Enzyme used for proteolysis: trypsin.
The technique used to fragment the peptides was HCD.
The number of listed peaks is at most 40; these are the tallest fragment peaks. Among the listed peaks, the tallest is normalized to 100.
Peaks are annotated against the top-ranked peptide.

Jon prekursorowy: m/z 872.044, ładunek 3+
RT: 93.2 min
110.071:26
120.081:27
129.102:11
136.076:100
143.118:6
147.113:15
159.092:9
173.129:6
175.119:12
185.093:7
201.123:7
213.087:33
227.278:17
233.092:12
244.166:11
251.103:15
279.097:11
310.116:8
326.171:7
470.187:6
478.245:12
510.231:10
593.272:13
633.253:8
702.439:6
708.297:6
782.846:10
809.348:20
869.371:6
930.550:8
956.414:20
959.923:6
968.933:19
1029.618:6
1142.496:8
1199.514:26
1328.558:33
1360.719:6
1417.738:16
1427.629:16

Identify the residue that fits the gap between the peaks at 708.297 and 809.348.
It works out to 101.051, which fits threonine (T) (residue mass 101.048).

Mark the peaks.
175.119 y1, 478.245 y4, 593.272 y5, 708.297 y6, 809.348 y7, 956.414 y8, 1142.496 y9, 1199.514 y10, 1328.558 y11, 1427.629 y12, 782.846 y13(2+), 968.933 y17(2+), 279.097 b2, 959.923 y17-H2O(2+), 251.103 a2, 173.129 int IS-CO, 201.123 int IS, 310.116 int DGH, 110.071 H immonium, 120.081 F immonium, 136.076 Y immonium, 159.092 W immonium

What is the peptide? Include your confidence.
YDDNGISIDGHVEGWFTDDTAMR
Match confidence: 99%

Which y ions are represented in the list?
y1, y4, y5, y6, y7, y8, y9, y10, y11, y12, y13 and y17.

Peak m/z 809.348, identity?
m/z 809.348 = y7; the last 7 residues (TDDTAMR), charge 1+.

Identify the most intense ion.
m/z 136.076 = Y immonium; the immonium ion of tyrosine.